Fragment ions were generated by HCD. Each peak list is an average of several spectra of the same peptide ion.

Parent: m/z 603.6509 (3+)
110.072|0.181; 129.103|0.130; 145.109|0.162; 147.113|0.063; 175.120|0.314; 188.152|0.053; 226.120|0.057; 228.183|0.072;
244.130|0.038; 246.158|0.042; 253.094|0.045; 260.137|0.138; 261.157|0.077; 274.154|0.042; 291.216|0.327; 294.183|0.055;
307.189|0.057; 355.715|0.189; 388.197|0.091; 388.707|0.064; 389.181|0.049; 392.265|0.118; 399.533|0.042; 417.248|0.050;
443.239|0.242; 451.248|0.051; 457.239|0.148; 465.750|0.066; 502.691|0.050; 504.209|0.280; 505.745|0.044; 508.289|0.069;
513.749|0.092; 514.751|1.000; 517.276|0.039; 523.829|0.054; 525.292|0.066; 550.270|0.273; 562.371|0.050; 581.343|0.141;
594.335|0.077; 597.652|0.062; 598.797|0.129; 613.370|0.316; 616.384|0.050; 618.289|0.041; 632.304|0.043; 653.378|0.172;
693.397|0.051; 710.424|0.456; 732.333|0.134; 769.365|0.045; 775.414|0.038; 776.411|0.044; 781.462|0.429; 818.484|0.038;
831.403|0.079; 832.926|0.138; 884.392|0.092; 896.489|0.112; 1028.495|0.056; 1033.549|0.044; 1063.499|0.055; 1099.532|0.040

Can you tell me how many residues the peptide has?
The peptide is 13 residues long.

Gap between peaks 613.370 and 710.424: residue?
The gap is 97.054, which matches proline (P), residue mass 97.053.

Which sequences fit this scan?
(+144.10)-DEDK(+144.10)HDAPPVIER
Confidence: 99%

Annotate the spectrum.
mz,ion
110.072,immonium H
145.109,intact tag
175.120,y1
253.094,internal HD
260.137,b1
294.183,internal PPV
307.189,y5++
355.715,y6++
388.707,b4++
389.181,b2
417.248,y3
457.239,b5++
504.209,b3
505.745,b6-H2O++
514.751,b6++
517.276,y9++
525.292,internal DK(+144.10)H
550.270,b7++
597.652,prec-H2O+++
598.797,b8++
613.370,y5
653.378,y10++
693.397,y6-NH3
710.424,y6
775.414,y12++
776.411,b4
781.462,y7
896.489,y8
1028.495,b6
1033.549,y9
1099.532,b7

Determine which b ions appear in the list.
b1, b2, b3, b4, b5, b6, b7 and b8.

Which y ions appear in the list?
y1, y3, y5, y6, y7, y8, y9, y10 and y12.